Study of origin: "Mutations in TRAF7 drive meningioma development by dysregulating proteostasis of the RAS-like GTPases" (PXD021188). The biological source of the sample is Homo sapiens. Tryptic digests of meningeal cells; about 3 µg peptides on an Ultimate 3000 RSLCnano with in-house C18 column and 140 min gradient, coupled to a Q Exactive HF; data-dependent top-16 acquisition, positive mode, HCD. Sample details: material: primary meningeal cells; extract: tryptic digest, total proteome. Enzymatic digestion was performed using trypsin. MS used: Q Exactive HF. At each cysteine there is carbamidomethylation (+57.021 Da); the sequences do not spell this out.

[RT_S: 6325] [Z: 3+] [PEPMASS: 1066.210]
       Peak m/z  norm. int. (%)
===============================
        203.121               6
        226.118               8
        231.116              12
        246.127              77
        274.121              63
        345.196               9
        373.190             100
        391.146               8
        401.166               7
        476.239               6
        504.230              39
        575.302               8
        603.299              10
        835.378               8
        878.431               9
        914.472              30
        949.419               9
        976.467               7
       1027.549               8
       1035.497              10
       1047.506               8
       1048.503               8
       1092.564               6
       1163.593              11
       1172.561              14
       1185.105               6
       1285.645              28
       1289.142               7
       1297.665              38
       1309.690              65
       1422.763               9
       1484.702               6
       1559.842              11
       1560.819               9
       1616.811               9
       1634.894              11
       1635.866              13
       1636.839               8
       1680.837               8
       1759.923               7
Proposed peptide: CIVMVPQWGTHQTVHLPGQLPQHEYLK (confidence 90%)
PTMs: only the fixed ones
Matched intensity: 73%
Protein: Pre-mRNA-processing-splicing factor 8 (PRPF8, Q6P2Q9)
Position in protein: 2144-2170
Labelled peaks: VM-CO internal 203.121, PQ internal 226.118, VM internal 231.116, a2 246.127, b2 274.121, a3 345.196, b3 373.190, a4 476.239, b4 504.230, a5 575.302, b5 603.299, y7 914.472, y8 1027.549, b10 1172.561, y20++ 1185.105, y22-NH3++ 1289.142, y22++ 1297.665, y11 1309.690, y12 1422.763, y13 1559.842